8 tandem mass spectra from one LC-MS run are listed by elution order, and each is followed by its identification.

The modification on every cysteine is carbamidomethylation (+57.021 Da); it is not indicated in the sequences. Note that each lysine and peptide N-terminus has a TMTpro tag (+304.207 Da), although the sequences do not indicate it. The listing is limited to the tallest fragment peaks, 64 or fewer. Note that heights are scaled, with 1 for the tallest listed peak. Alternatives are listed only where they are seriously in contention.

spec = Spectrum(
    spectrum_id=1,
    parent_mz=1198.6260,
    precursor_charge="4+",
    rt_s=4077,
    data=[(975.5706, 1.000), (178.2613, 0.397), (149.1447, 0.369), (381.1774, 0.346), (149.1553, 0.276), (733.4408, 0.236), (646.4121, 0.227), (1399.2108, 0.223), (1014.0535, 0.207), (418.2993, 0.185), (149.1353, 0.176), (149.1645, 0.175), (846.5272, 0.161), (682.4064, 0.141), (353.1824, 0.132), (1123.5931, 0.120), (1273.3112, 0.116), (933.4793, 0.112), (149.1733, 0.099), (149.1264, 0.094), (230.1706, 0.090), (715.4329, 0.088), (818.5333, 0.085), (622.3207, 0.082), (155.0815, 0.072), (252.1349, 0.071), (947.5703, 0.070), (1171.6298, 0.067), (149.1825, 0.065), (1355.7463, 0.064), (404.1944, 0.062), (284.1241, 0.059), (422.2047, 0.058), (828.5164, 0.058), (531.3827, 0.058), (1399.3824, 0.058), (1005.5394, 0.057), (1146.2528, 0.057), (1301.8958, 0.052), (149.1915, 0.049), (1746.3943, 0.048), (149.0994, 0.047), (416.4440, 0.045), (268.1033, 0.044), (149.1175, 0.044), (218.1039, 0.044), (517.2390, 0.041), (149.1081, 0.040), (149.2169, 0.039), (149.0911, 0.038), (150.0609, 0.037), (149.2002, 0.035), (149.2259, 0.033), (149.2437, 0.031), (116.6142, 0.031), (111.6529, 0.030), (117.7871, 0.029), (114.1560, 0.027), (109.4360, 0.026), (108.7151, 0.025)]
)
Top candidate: LLDSLEPPGEPGPSTSIPENDTVDGREEKPAASDSSGK
Confidence: 90%
Annotated peaks: 975.5706 b6 | 381.1774 int(EPPG) | 733.4408 b4 | 646.4121 b3 | 1399.2108 y21++ | 1014.0535 y14++ | 418.2993 b1 | 846.5272 b5 | 682.4064 y4 | 1123.5931 y9 | 715.4329 b4-H2O | 818.5333 a5 | 155.0815 int(PG) | 252.1349 int(PPG) | 947.5703 a6 | 1171.6298 y17++ | 1355.7463 b10 | 284.1241 int(PGE) | 828.5164 b5-H2O | 531.3827 b2 | 1005.5394 y14-NH3++ | 1146.2528 y28+++

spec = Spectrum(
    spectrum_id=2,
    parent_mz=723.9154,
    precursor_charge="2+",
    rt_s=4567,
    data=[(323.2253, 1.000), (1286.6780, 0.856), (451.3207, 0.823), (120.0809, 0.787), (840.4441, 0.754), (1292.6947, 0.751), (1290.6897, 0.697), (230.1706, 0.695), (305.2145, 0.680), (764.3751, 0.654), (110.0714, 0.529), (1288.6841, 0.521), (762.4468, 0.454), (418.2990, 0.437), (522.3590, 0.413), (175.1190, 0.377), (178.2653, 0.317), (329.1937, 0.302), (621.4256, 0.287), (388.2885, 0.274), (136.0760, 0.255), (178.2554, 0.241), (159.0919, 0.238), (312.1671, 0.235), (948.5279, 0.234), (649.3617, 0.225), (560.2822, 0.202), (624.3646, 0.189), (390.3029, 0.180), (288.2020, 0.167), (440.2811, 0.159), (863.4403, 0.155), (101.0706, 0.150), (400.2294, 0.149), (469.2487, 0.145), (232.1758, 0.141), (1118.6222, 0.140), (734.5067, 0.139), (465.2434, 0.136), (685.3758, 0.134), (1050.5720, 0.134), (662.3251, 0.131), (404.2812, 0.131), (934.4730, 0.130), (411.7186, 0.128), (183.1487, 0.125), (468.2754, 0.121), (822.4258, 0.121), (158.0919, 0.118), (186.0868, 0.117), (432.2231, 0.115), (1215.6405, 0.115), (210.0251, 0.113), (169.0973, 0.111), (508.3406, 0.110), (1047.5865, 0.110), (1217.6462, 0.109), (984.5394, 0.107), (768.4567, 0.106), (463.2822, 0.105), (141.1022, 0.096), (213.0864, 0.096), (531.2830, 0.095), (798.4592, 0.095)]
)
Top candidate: GTWLWVAPGR
Confidence: 99%
Annotated peaks: 305.2145 intact tag | 762.4468 b4 | 175.1190 y1 | 329.1937 y3 | 159.0919 W immonium | 312.1671 y3-NH3 | 948.5279 b5 | 649.3617 b3 | 400.2294 y4 | 1118.6222 b7 | 685.3758 y6 | 158.0919 y1-NH3 | 1047.5865 b6 | 984.5394 y8 | 463.2822 b2 | 798.4592 y7

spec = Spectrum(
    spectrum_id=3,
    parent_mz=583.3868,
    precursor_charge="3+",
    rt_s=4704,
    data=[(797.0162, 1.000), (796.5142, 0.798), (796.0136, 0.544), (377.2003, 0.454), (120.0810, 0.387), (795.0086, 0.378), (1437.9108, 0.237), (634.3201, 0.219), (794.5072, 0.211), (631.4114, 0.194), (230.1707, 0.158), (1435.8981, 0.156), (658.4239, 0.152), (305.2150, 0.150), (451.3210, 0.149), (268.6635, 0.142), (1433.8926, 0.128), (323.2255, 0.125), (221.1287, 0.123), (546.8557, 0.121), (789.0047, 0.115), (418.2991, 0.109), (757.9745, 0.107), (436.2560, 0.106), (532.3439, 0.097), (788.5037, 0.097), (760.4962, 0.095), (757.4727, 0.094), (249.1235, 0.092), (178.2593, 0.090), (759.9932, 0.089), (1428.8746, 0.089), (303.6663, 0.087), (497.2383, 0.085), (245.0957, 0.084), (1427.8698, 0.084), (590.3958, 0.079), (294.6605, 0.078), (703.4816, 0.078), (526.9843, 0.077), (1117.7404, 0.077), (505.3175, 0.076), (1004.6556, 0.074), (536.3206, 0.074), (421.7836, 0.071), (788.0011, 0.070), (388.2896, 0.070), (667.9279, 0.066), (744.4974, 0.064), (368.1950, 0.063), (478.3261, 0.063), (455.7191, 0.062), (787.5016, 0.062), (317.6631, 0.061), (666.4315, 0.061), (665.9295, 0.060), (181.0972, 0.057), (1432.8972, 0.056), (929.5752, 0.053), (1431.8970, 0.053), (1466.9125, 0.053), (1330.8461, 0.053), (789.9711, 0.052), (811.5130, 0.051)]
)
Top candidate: LNVLANVIRK
Confidence: 90%
Annotated peaks: 631.4114 b3 | 305.2150 intact tag | 451.3210 y1 | 418.2991 b1 | 532.3439 b2 | 590.3958 y2-NH3 | 703.4816 y3-NH3 | 1117.7404 y7 | 1004.6556 y6 | 744.4974 b4 | 666.4315 y9++ isotope | 665.9295 y9++ | 929.5752 b6 | 1330.8461 y9

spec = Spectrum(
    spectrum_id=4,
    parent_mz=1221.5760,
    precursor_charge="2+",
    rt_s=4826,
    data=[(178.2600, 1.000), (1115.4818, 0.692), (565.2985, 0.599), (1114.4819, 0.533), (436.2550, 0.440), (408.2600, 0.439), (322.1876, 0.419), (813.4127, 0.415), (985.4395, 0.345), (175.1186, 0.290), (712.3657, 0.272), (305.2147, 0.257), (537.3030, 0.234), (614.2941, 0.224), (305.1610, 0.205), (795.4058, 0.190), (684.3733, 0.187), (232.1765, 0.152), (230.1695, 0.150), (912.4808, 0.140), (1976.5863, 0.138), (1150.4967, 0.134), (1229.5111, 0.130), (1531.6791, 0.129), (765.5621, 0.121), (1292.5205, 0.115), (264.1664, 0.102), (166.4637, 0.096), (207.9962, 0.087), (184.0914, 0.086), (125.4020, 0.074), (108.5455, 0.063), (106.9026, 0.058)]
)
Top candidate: MEFTVTSLDENQEYEFR
Confidence: 99%
Annotated peaks: 1115.4818 y8 isotope | 565.2985 b2 | 1114.4819 y8 | 436.2550 b1 | 408.2600 a1 | 322.1876 y2 | 813.4127 b4 | 985.4395 y7 | 175.1186 y1 | 712.3657 b3 | 305.2147 intact tag | 537.3030 a2 | 614.2941 y4 | 305.1610 y2-NH3 | 795.4058 b4-H2O | 684.3733 a3 | 912.4808 b5 | 1229.5111 y9

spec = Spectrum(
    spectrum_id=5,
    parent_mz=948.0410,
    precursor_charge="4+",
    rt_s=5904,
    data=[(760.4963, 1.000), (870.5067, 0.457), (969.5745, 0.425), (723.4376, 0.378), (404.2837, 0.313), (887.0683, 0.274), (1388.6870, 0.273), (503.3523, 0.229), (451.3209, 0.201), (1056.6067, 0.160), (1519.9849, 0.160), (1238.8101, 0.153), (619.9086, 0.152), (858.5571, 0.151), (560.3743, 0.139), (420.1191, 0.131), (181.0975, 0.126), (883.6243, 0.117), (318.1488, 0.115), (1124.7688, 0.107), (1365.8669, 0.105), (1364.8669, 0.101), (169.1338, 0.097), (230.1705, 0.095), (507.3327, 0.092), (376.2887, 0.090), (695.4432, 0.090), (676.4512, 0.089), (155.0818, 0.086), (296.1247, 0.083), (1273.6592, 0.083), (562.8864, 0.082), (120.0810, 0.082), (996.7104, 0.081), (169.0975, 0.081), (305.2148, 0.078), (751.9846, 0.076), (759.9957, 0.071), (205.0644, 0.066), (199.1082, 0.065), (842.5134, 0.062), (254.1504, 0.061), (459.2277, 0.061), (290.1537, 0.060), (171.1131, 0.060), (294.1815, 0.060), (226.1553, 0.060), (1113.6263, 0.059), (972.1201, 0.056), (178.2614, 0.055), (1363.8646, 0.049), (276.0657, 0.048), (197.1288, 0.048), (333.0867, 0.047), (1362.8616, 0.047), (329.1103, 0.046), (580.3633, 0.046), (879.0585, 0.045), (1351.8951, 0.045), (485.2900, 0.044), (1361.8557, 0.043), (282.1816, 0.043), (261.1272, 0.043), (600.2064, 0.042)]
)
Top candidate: VVGYFVSGCDPTIM(ox)GIGPVPAINGALKK
Confidence: 99%
Annotated peaks: 760.4963 y9++ | 870.5067 b5 | 969.5745 b6 | 723.4376 b4 | 404.2837 b1 | 887.0683 y12++ | 1388.6870 b10 | 503.3523 b2 | 451.3209 y1 | 1056.6067 b7 | 1519.9849 y9 | 1238.8101 y6 | 619.9086 y6++ | 858.5571 y11++ | 560.3743 b3 | 420.1191 int(SGCD) | 181.0975 int(PT-H2O) | 883.6243 y2 | 318.1488 int(IM(ox)G) | 1124.7688 y5 | 169.1338 int(PV-CO) | 507.3327 y9+++ | 376.2887 a1 | 695.4432 a4 | 676.4512 y7++ | 155.0818 int(GP) | 1273.6592 b9 | 562.8864 y5++ | 120.0810 F immonium | 996.7104 y3 | 169.0975 int(PA) | 305.2148 intact tag | 751.9846 y9-NH3++ | 205.0644 int(M(ox)G) | 199.1082 int(PT) | 842.5134 a5 | 254.1504 int(GPV) | 459.2277 int(PTIM(ox)) | 171.1131 int(GI) | 294.1815 int(PVP) | 1113.6263 b8 | 972.1201 y14++ | 276.0657 int(CD) | 197.1288 int(PV) | 333.0867 int(GCD) | 1351.8951 y7 | 282.1816 int(PAI) | 261.1272 int(IM(ox))

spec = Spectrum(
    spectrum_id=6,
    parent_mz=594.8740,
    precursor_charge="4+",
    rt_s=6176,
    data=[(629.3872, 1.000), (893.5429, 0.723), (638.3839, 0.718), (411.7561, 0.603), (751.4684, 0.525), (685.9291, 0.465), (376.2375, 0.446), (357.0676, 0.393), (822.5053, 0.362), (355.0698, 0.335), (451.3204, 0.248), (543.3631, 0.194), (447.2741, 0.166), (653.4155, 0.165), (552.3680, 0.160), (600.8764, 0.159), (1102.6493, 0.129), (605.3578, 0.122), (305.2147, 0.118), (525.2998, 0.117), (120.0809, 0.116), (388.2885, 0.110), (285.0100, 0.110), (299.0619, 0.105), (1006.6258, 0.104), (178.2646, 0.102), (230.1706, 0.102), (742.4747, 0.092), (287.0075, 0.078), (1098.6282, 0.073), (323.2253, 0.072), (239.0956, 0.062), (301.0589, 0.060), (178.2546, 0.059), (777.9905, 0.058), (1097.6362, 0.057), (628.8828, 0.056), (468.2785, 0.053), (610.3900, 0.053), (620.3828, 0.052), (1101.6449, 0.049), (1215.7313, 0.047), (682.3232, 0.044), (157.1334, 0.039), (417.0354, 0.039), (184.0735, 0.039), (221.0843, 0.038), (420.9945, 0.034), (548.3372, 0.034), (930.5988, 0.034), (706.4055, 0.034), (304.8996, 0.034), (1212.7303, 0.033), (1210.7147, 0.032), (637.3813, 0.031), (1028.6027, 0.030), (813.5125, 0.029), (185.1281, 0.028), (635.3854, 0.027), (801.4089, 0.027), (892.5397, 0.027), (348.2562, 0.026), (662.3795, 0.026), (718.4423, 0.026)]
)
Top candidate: YGLLAAILGDKTTK
Confidence: 99%
Annotated peaks: 629.3872 y6++ | 893.5429 b6 | 638.3839 b3 | 751.4684 b4 | 685.9291 y7++ | 822.5053 b5 | 451.3204 y1 | 543.3631 y4++ | 653.4155 y3 | 552.3680 y2 | 600.8764 y5++ | 605.3578 int(GDK) | 305.2147 intact tag | 525.2998 b2 | 1006.6258 b7 | 742.4747 y8++ | 777.9905 y9++ | 468.2785 b1 | 610.3900 a3 | 157.1334 int(LA-CO) | 548.3372 int(DK) | 706.4055 int(GDKT) | 813.5125 y10++ | 185.1281 int(LA) | 718.4423 int(LGDK)

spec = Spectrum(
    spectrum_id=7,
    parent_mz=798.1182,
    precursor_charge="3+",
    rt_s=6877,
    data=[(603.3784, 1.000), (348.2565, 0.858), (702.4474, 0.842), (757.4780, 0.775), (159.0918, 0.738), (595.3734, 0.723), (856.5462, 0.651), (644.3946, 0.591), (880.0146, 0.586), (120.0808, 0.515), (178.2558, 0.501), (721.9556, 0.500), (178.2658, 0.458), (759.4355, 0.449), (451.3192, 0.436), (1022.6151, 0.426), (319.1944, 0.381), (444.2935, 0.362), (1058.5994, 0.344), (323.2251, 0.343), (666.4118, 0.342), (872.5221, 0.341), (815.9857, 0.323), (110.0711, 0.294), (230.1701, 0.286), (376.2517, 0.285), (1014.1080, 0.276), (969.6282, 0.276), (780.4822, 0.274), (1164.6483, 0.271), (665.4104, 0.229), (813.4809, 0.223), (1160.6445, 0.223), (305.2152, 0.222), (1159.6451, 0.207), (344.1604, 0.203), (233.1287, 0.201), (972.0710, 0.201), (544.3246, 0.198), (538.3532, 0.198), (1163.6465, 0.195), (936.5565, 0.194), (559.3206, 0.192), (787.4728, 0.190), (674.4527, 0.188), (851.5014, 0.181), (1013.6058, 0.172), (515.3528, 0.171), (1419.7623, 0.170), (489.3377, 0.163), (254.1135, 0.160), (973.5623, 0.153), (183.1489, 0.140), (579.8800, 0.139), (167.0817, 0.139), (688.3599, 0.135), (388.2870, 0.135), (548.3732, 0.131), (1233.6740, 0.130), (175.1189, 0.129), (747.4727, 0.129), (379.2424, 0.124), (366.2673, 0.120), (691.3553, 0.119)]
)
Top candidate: ALNVPSSPYTWLTVDVLGR
Confidence: 90%
Annotated peaks: 603.3784 b3 | 348.2565 a1 | 702.4474 b4 | 159.0918 W immonium | 759.4355 y7 | 444.2935 y4 | 1058.5994 y9 | 872.5221 y8 | 376.2517 b1 | 1160.6445 y10 isotope | 305.2152 intact tag | 1159.6451 y10 | 559.3206 y5 | 674.4527 a4 | 1419.7623 y12 | 489.3377 b2 | 973.5623 b7 | 1233.6740 b9 | 175.1189 y1

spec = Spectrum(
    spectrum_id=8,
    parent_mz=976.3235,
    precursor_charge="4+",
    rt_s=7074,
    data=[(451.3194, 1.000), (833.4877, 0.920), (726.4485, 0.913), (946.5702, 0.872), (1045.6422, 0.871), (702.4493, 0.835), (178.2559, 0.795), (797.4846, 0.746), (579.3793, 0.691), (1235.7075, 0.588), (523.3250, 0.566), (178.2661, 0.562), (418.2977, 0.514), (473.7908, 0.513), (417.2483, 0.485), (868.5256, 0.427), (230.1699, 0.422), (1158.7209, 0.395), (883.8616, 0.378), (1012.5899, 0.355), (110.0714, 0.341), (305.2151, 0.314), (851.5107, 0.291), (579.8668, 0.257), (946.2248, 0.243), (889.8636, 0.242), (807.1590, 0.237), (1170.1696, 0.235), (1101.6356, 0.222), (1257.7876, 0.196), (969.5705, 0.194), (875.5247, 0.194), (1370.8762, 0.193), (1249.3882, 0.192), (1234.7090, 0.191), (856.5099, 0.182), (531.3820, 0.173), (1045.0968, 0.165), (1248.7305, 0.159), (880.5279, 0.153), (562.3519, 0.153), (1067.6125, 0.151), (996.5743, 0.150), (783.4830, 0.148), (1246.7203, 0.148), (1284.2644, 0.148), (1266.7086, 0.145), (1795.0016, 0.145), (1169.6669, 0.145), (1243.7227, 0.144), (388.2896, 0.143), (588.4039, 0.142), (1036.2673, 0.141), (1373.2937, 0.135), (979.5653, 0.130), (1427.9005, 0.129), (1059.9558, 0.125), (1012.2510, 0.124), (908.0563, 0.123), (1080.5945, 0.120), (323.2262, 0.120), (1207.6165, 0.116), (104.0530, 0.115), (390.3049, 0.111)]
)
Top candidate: LLGNMIVIVLGHHLGKDFTPAAQAAFQK
Confidence: 99%
Annotated peaks: 451.3194 y1 | 833.4877 b5 | 726.4485 y3 | 946.5702 b6 | 1045.6422 b7 | 702.4493 b4 | 797.4846 y4 | 579.3793 y2 | 1235.7075 y9 | 418.2977 b1 | 868.5256 y5 | 1158.7209 b8 | 1012.5899 b23+++ isotope | 110.0714 H immonium | 305.2151 intact tag | 851.5107 b13++ | 889.8636 b19+++ | 807.1590 b17+++ | 1170.1696 y16++ isotope | 1257.7876 b9 | 969.5705 b22+++ | 1370.8762 b10 | 531.3820 b2 | 562.3519 y2-NH3 | 1067.6125 y7 | 996.5743 y6 | 1266.7086 y18++ | 1169.6669 y16++ | 588.4039 b3 | 979.5653 y6-NH3 | 1427.9005 b11 | 1012.2510 b23+++ | 908.0563 b14++ | 104.0530 M immonium | 390.3049 a1

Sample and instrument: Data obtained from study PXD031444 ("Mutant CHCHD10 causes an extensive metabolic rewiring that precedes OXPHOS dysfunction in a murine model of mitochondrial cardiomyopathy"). organism=Mus musculus. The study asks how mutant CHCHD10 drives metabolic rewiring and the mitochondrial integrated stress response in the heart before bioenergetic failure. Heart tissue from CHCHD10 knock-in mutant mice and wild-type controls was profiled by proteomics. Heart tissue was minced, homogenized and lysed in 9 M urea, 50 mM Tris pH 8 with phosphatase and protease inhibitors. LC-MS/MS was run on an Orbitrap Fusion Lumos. Recorded for this sample: material: heart. Protease used: trypsin. Measured on Orbitrap Fusion Lumos (HCD).